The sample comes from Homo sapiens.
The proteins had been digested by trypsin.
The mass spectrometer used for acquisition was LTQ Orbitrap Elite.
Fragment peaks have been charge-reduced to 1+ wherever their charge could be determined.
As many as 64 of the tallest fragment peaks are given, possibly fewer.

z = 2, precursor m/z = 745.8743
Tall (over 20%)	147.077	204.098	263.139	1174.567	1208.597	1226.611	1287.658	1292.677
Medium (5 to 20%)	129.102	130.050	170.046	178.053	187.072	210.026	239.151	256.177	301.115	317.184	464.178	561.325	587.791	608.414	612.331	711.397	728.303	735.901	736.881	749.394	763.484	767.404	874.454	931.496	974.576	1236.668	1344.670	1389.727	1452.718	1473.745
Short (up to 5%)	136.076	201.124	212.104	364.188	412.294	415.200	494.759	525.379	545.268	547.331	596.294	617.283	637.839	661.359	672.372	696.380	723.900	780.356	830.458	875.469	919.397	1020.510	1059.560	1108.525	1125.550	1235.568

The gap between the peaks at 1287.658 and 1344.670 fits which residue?
Difference 57.012, in line with glycine (G) (residue mass 57.021).

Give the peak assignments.
y1-NH3 (130.05), Imm-Y (136.08), y1 (147.08), y2-NH3 (187.07), y2 (204.10), b2-NH3 (239.15), b2 (256.18), int. VY (263.14), int. GGAD (301.12), y3 (317.18), b9++ (494.76), b11++ (587.79), b5 (612.33), y7 (617.28), b6 (711.40), p-H2O++ (736.88), y8 (780.36), b7 (874.45), b8 (931.50), b10 (1059.56), b11 (1174.57), y12 (1235.57), b12 (1287.66), b13 (1344.67)

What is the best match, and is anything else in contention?
VRPC[Carbamidomethyl]VVYGGADIGQ
Confidence: 99%

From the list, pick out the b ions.
b2, b5, b6, b7, b8, b9, b10, b11, b12 and b13.

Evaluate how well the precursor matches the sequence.
Expected m/z 745.8747; deviation -0.5 ppm.

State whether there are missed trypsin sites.
None present.

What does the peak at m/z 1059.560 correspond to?
m/z 1059.560 is labelled b10, which refers to the first 10 residues (VRPCVVYGGA), charge 1+.